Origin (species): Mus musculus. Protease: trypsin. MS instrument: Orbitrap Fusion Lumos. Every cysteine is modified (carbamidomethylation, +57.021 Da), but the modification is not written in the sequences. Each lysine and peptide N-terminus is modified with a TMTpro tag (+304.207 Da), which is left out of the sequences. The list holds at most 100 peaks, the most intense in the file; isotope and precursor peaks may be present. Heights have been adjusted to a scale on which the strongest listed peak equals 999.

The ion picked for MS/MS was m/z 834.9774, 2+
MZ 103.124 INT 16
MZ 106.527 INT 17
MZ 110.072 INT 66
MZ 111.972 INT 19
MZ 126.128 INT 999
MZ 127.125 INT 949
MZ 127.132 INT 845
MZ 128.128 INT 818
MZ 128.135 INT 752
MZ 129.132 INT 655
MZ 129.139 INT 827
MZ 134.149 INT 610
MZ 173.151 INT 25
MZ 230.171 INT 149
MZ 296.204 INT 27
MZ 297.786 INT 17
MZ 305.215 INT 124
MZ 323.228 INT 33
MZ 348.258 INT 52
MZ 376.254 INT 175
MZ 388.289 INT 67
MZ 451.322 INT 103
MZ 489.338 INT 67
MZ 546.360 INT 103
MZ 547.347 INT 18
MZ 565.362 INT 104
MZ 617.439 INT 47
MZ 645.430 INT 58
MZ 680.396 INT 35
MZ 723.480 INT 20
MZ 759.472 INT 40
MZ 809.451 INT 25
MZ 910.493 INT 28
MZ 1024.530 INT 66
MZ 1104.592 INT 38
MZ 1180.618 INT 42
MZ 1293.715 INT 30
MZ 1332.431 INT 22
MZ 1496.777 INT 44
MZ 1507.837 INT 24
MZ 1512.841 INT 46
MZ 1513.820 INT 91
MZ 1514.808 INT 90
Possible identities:
1. ALGVNTEDNK [high, 99%]
Modifications: only the fixed ones
Calculated mass: 1667.9339 Da
Precursor error: +3.8 ppm
Cleavages seen: 8 of 9
Measured neutral mass: 1667.940 Da
Explained peaks:
tag reporter: 126.128
tag reporter: 127.125
tag reporter: 127.132
tag reporter: 129.139
tag reporter: 128.128
tag reporter: 128.135
tag reporter: 129.132
tag reporter: 134.149
b1: 376.254
intact tag: 305.215
y2: 565.362
y1: 451.322
b3: 546.360
b2: 489.338
y6: 1024.530
b4: 645.430
a1: 348.258
y8: 1180.618
b5: 759.472
b8: 1104.592
y3: 680.396
y9: 1293.715
y5: 910.493